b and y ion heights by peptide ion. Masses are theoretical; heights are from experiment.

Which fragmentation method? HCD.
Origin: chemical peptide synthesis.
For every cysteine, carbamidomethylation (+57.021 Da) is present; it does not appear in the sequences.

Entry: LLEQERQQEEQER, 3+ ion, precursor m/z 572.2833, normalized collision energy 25
744.837 (999) y11²⁺ / 801.379 (250) y12²⁺ / 680.316 (190) y10²⁺ / 227.175 (120) b2 / 616.287 (70) y9²⁺ /
551.765 (40) y8²⁺ / 561.263 (20) y4 / 690.305 (20) y5 / 356.218 (10) b3

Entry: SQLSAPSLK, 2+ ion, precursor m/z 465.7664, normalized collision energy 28
216.098 (999) b2 / 715.435 (979) y7 / 602.351 (679) y6 / 444.282 (400) y4 / 515.319 (140) y5 /
329.182 (90) b3 / 147.113 (40) y1 / 260.197 (30) y2 / 347.229 (20) y3 / 416.214 (10) b4

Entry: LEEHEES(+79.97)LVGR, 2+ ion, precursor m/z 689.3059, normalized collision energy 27
568.243 (999) y9²⁺ / 503.721 (939) y8²⁺ / 232.140 (719) y2 / 509.235 (539) b4 / 638.278 (519) b5 /
243.134 (470) b2 / 632.764 (340) y10²⁺ / 1146.471 (290) b9 / 444.293 (270) y4 / 1006.435 (260) y8 /
869.376 (250) y7 / 331.209 (240) y3 / 175.119 (210) y1 / 611.291 (180) y5 / 767.321 (150) b6 /
1135.478 (120) y9 / 740.334 (100) y6 / 372.177 (90) b3

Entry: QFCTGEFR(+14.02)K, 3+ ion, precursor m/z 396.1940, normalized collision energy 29
650.362 (999) y5 / 464.298 (819) y3 / 456.224 (629) y7²⁺ / 376.208 (609) y6²⁺ / 325.685 (490) y5²⁺ /
751.410 (410) y6 / 593.341 (370) y4 / 232.653 (230) y3²⁺ / 317.230 (120) y2 / 276.134 (90) b2 /
520.735 (70) b8²⁺ / 529.758 (70) y8²⁺ / 147.113 (60) y1 / 297.174 (60) y4²⁺ / 911.440 (50) y7

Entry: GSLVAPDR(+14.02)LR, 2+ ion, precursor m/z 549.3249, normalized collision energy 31
258.145 (999) b3 / 458.320 (679) y3 / 357.213 (659) b4 / 175.119 (619) y1 / 670.399 (599) y5 /
741.437 (589) y6 / 371.222 (470) y6²⁺ / 420.756 (440) y7²⁺ / 335.703 (420) y5²⁺ / 477.298 (410) y8²⁺ /
428.250 (360) b5 / 923.531 (290) b9 / 840.505 (220) y7 / 520.814 (180) y9²⁺ / 810.447 (160) b8 /
145.061 (80) b2 / 288.203 (80) y2

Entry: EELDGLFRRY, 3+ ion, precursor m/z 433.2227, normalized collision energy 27
463.746 (999) y7²⁺ / 520.288 (819) y8²⁺ / 406.232 (679) y6²⁺ / 584.809 (80) y9²⁺ / 321.180 (30) y4²⁺ /
259.092 (20) b2 / 377.722 (20) y5²⁺

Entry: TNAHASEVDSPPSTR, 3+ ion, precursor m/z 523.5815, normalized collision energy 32
460.251 (999) y4 / 279.156 (579) y5²⁺ / 557.304 (579) y5 / 711.306 (340) b7 / 644.336 (280) y6 /
759.363 (200) y7 / 925.401 (150) b9 / 495.231 (140) b5 / 810.374 (130) b8 / 424.194 (80) b4 /
1012.433 (80) b10 / 582.263 (70) b6 / 230.629 (60) y4²⁺ / 363.199 (50) y3 / 463.204 (50) b9²⁺ /
216.098 (40) b2 / 175.119 (30) y1 / 322.672 (30) y6²⁺ / 356.156 (30) b7²⁺ / 506.720 (20) b10²⁺

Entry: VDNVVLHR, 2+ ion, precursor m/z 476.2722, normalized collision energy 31
524.330 (999) y4 / 425.262 (490) y3 / 737.442 (450) y6 / 852.469 (430) y7 / 329.146 (410) b3 /
623.399 (260) y5 / 215.103 (240) b2 / 175.119 (210) y1 / 312.178 (180) y2 / 428.214 (130) b4 /
369.224 (110) y6²⁺ / 426.738 (100) y7²⁺ / 527.282 (20) b5 / 262.669 (10) y4²⁺

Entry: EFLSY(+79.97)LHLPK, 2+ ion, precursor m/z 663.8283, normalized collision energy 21
937.454 (999) y7 / 525.773 (889) y8²⁺ / 244.166 (669) y2 / 277.118 (659) b2 / 1050.538 (659) y8 /
1083.491 (430) b8 / 850.422 (300) y6 / 390.202 (280) b3 / 599.307 (250) y9²⁺ / 607.393 (240) y5 /
357.250 (190) y3 / 469.231 (150) y7²⁺ / 970.407 (140) b7 / 494.309 (130) y4 / 477.234 (60) b4 /
147.113 (40) y1 / 720.264 (40) b5 / 833.348 (40) b6

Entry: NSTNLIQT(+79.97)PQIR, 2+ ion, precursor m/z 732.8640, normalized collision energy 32
513.314 (999) y4 / 935.471 (450) y7 / 530.257 (260) b5 / 202.082 (240) b2 / 175.119 (170) y1 /
1048.555 (150) y8 / 822.387 (130) y6 / 417.173 (120) b4 / 1162.598 (120) y9 / 303.130 (90) b3 /
694.328 (70) y5 / 288.203 (60) y2 / 1263.646 (60) y10 / 643.341 (50) b6

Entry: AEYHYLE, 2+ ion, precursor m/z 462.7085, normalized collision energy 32
148.060 (999) y1 / 501.209 (649) b4 / 664.273 (460) b5 / 201.087 (350) b2 / 724.330 (270) y5 /
561.267 (190) y4 / 261.145 (120) y2 / 777.357 (90) b6 / 853.373 (70) y6 / 424.208 (50) y3 /
364.150 (30) b3 / 251.108 (20) b4²⁺

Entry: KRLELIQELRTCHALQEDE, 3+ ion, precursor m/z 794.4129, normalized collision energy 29
931.525 (999) b15²⁺ / 874.983 (949) b14²⁺ / 839.464 (699) b13²⁺ / 995.554 (350) b16²⁺ / 148.060 (300) y1 /
770.935 (300) b12²⁺ / 263.087 (200) y2 / 520.189 (150) y4 / 392.130 (100) y3 / 640.414 (100) b5 /
686.320 (100) y11²⁺ / 1010.599 (100) b8 / 527.330 (50) b4 / 633.273 (50) y5 / 1060.076 (50) b17²⁺